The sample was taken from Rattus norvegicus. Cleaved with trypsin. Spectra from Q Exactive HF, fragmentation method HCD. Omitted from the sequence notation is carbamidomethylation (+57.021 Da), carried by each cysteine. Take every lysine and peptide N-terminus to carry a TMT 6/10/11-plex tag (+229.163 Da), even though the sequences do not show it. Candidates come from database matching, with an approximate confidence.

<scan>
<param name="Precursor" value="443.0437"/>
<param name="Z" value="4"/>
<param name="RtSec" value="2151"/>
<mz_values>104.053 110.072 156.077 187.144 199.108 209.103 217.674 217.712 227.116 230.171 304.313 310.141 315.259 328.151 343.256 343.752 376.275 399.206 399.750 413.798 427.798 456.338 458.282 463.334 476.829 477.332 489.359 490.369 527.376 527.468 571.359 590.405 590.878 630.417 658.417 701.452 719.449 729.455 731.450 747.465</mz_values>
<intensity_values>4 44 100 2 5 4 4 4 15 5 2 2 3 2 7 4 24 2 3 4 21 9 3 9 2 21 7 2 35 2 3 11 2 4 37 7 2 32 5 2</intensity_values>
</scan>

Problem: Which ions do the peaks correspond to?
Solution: 376.275 is y1 +K, 489.359 is y2 +L, 590.405 is y3 +T, 719.449 is y4 +E, 458.282 is y6^2+ +VP, 343.752 is b2^2+ +KV, 427.798 is b4^2+ +PA, 477.332 is b5^2+ +V, 399.750 is y5-H2O^2+, 310.141 is internal-PET-H2O, 328.151 is internal-PET, 230.171 is whole tag

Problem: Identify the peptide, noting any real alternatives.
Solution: KVPAVPETLK
Certainty: confident, 99%
Other contenders: none

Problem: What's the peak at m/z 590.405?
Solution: The signal at m/z 590.405 corresponds to y3, namely the last 3 residues (TLK), charge 1+.